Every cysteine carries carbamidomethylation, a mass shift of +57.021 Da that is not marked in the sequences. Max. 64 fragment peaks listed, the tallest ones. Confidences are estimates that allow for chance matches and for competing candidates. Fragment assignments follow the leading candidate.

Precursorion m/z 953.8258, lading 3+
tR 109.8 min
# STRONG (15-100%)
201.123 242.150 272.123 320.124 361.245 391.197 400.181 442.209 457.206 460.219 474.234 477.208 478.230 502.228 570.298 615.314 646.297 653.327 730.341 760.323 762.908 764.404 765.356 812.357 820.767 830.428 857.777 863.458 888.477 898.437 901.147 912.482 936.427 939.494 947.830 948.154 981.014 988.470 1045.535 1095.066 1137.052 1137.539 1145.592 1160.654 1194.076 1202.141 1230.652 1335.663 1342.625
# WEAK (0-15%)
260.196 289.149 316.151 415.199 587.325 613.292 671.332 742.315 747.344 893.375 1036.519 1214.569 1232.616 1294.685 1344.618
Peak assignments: 260.20 -> y2 +LK, 361.25 -> y3 +T, 762.91 -> y13++, 912.48 -> y16++ +AID, 981.01 -> y17++ +H, 1045.54 -> y18++ +E, 1095.07 -> y19++ +V, 1145.59 -> y20++ +T, 1202.14 -> y21++ +L, 1230.65 -> y22++ +G, 820.77 -> y22+++, 1294.69 -> y23++ +Q, 863.46 -> y23+++, 901.15 -> y24+++ +L, 272.12 -> b2 +(carb)-DL, 400.18 -> b3 +Q, 457.21 -> b4 +G, 570.30 -> b5 +L, 671.33 -> b6 +T, 1036.52 -> b9 +VEH, 1335.66 -> b12 +AID, 653.33 -> b6-H2O, 947.83 -> precursor-H2O+++, 948.15 -> precursor-NH3+++, 201.12 -> internal TV, 242.15 -> internal LQ, 316.15 -> internal IDS
Call: (carb)-DLQGLTVEHAIDSFREGETMILTLK
Probability correct: 0.90
Molecular formula: C124H203N33O42S
Precursor mass error: +2.5 ppm
Species: Homo sapiens

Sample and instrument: Species: Homo sapiens. Sample details: strain: U2OS; treatment: untreated; time: 0 h; extract: His10-SUMO-2 conjugate purification (denaturing). Protease used: trypsin. The method of fragmentation was HCD.